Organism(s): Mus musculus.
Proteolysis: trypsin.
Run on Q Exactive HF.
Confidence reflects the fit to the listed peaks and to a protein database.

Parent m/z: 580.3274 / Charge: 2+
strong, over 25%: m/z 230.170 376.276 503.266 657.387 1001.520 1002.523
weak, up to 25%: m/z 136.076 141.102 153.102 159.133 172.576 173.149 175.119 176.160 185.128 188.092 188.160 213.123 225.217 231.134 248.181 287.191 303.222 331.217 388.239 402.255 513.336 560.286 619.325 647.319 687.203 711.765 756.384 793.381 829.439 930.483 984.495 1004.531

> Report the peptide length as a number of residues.
7 residues.

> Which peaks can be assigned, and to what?
376.276 y1 | 513.336 y2 | 657.387 y4 | 829.439 y6 | 331.217 b1 | 388.239 b2 | 503.266 b3 | 560.286 b4 | 647.319 b5 | 303.222 a1 | 619.325 a5 | 230.170 cleaved tag

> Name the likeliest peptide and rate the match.
[TMT6plex]-TGDGSHK[TMT6plex], probability 0.99

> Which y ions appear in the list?
y1, y2, y4 and y6.

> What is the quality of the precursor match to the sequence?
theoretical_mz=580.3272; error=+0.3 ppm.